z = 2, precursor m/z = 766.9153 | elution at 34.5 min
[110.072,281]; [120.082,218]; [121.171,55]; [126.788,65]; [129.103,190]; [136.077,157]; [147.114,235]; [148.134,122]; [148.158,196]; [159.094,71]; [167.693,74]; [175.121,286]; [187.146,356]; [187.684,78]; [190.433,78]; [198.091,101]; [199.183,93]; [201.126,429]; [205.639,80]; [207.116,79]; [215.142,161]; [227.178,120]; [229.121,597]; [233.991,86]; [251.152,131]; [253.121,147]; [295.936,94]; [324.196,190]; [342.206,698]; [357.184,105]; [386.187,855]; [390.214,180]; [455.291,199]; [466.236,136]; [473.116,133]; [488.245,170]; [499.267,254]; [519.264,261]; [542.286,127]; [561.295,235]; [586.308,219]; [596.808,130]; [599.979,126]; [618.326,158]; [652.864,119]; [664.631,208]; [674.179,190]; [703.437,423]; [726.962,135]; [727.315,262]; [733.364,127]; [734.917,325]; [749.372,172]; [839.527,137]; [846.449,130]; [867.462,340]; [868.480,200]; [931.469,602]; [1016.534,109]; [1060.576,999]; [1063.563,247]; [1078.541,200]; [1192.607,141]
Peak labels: y1+ (147.114), y4+ (488.245), y8+ (931.469), y8++ (466.236), y9+ (1078.541), y11++ (652.864), b2+ (229.121), b3+ (342.206), b4+ (455.291), y1-H2O+ (129.103), y8-CH4SO+ (867.462), b3-H2O+ (324.196), a2+ (201.126), precursor-CH4SO++ (734.917), imm(F) (120.082)
Peptide candidates:
1. EVLLFPAM[Oxidation]KPEDK: firm, 99%
Modified residues: oxidation on M8 | Formula: C70H113N15O21S | Monoisotopic mass: 1531.7956 Da | Precursor error: +13.3 ppm | Matched intensity: 34% | Bonds covered: 6 of 12 | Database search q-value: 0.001 | Protein's organism: Homo sapiens | Order not shown by the fragments: E1-V2, P6-K9, P10-D12

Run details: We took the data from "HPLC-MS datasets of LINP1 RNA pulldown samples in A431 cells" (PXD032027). Source organism: Homo sapiens. Protein digestion was performed with trypsin. These are HCD spectra acquired on Orbitrap Fusion.